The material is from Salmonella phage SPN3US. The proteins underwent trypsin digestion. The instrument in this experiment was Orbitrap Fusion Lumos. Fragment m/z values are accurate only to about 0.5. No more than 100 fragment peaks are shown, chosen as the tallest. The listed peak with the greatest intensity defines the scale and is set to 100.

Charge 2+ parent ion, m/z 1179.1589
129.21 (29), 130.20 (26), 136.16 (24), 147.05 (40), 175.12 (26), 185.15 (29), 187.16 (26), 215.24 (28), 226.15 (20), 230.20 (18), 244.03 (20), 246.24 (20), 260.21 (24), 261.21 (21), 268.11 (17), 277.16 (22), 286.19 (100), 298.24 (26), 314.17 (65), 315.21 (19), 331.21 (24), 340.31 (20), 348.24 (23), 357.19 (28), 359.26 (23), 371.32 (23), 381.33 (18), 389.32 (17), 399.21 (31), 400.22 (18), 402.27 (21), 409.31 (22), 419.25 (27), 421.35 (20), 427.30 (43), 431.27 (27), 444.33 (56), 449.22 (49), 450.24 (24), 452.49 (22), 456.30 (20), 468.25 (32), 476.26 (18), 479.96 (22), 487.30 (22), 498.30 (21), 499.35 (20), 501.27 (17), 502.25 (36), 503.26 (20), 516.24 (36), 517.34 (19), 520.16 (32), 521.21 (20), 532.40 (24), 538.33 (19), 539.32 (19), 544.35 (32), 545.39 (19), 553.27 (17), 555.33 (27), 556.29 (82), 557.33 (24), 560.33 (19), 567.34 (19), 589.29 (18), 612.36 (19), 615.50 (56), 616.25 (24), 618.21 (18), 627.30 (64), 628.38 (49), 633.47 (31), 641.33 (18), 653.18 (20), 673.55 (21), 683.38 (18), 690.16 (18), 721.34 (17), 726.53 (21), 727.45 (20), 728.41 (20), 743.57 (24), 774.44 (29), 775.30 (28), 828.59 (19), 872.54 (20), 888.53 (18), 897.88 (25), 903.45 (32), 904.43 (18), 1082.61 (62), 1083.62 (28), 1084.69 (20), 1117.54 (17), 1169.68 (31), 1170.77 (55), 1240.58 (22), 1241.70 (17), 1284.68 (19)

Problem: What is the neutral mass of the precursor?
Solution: 2356.303 Da, obtained as 2 × (m/z − 1.00728).

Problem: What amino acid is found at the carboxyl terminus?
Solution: Lysine (K).

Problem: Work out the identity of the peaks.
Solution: 147.05 y1 +K; 260.21 y2 +L; 331.21 y3 +A; 402.27 y4 +A; 516.24 y5 +N; 615.50 y6 +V; 743.57 y7 +Q; 1082.61 y10 +PLE; 1169.68 y11 +S; 1240.58 y12 +A; 215.24 b2 +TI; 286.19 b3 +A; 449.22 b4 +Y; 633.47 b6 +IA; 1117.54 b11; 129.21 y1-18; 498.30 y5-18; 268.11 b3-18; 431.27 b4-18; 544.35 b5-18; 187.16 a2; 421.35 a4; 872.54 y8 or b9-18; 136.16 imm Y; 1083.62 y10 13C; 1241.70 y12 13C

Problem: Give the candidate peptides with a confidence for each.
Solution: TIAYIALGSNLASPLEQVNAALK - 0.99

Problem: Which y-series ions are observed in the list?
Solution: y1, y2, y3, y4, y5, y6, y7, y10, y11 and y12.